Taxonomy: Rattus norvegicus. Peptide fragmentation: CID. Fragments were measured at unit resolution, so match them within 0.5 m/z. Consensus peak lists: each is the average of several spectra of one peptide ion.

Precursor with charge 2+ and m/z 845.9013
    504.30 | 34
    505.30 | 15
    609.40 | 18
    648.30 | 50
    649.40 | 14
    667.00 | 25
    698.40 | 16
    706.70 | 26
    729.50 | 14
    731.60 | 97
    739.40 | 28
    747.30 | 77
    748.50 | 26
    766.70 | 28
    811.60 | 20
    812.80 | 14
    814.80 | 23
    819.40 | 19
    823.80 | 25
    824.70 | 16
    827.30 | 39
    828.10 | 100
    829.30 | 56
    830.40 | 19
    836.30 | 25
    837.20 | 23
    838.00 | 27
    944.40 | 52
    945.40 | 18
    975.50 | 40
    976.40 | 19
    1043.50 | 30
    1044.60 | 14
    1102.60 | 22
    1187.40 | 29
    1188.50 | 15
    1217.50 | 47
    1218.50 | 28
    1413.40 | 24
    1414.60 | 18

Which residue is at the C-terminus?
It is lysine (K).

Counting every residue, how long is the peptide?
17 amino acid residues.

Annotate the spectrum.
m/z 504.30: y4+
m/z 648.30: y6+
m/z 747.30: y7+
m/z 975.50: y9+
m/z 1217.50: y12+
m/z 609.40: y12++
m/z 667.00: y13++
m/z 731.60: y14++
m/z 944.40: b10+
m/z 1043.50: b11+
m/z 1187.40: b13+
m/z 1413.40: b15+
m/z 698.40: b8-H2O+ or b15-H2O++
m/z 505.30: y4+ iso1
m/z 649.40: y6+ iso1
m/z 945.40: b10+ iso1
m/z 976.40: y9+ iso1
m/z 1044.60: b11+ iso1
m/z 1188.50: b13+ iso1
m/z 1218.50: y12+ iso1
m/z 1414.60: b15+ iso1

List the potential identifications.
GTAEDGGKLDVGSPEMK 99%

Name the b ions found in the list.
b10, b11, b13 and b15.

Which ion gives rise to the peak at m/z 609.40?
What appears at m/z 609.40 is y12++, namely the last 12 residues (GGKLDVGSPEMK), charge 2+.